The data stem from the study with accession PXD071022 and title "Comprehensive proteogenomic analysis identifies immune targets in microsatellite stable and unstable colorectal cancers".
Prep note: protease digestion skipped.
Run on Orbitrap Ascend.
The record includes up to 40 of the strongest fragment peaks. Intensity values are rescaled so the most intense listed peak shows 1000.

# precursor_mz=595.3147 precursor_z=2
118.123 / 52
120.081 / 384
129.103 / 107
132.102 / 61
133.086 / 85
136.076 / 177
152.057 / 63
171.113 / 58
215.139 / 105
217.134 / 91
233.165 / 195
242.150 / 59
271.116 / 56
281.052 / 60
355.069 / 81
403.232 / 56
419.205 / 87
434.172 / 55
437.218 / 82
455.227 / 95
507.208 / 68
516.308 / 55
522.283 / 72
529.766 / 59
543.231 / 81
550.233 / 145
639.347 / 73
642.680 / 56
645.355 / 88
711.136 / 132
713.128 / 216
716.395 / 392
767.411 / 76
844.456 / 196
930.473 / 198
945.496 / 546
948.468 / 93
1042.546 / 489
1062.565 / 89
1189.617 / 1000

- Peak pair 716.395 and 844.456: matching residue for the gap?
  The step is 128.061; glutamine (Q) has residue mass 128.059 and matches it.

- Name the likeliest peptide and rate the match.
  FPTQAELDRL (prob. 99%)

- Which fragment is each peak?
  imm. F at 120.081; y1 at 132.102; a2 at 217.134; y3 at 403.232; y4 at 516.308; b9(2+) at 529.766; y5 at 645.355; y6 at 716.395; y7 at 844.456; y8 at 945.496; y9 at 1042.546; p at 1189.617

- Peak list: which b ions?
  b9.

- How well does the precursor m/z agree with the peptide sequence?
  Expected m/z 595.3142; deviation +0.8 ppm.

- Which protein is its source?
  Zinc fingers and homeoboxes protein 2 (ZHX2, Q9Y6X8), residues 553 to 562.